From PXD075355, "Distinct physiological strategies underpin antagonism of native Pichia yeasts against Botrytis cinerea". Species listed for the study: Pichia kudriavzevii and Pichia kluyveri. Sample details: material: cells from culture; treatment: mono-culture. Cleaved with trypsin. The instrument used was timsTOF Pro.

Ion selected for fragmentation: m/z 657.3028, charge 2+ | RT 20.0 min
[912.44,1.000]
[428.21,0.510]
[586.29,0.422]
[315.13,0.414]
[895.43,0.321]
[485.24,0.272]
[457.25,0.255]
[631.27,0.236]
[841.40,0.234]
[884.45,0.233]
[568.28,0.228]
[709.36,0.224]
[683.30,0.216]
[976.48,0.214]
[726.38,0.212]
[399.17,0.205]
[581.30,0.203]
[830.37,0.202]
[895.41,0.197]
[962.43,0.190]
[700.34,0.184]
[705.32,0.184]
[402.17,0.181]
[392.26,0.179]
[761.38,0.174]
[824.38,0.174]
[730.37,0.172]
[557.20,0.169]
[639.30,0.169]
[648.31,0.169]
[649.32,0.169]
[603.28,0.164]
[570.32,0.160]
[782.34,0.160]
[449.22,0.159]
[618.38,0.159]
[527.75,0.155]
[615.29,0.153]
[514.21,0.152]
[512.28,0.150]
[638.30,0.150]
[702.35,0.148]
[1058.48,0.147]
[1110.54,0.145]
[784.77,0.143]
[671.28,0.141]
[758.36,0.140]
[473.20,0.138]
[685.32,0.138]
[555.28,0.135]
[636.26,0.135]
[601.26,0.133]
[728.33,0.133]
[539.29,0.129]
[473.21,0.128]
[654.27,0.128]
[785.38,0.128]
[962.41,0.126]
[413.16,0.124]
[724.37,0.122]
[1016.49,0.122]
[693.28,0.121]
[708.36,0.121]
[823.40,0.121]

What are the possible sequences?
GEQLGENLAYGY
Confidence: very strong, 98%
Alternative assignments: none close

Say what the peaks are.
b3 (315.13) | y3 (402.17) | b4 (428.21) | y4 (473.20) | b5 (485.24) | y5 (586.29) | precursor-H2O²⁺ (648.31) | y6-NH3 (683.30) | b7 (728.33) | b8-H2O (823.40) | b8-NH3 (824.38) | b8 (841.40) | a9 (884.45) | b9-NH3 (895.41) | b9 (912.44) | b10-NH3 (1058.48)